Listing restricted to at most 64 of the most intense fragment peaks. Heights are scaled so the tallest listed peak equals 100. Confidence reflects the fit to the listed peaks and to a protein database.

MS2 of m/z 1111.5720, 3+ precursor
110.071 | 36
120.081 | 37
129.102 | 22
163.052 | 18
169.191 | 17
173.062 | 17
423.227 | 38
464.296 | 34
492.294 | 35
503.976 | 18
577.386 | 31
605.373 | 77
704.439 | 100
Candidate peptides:
1) ILQHLVPENSSLFVGNSMPIRDVDTFFEK [toss-up, 60%]
Neutral mass: 3331.694 Da
Peaks accounted for: 704.44 b(6), 605.37 b(5), 423.23 y(3), 120.08 F immonium, 110.07 H immonium, 492.29 b(4), 464.30 a(4), 577.39 a(5), 129.10 y(1)-18

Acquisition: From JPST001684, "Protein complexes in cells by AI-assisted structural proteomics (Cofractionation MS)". Biological source: Bacillus subtilis subsp. subtilis str. 168. Recorded for this sample: strain: 168. The enzyme used for digestion was trypsin. What were the spectra measured on? Q Exactive.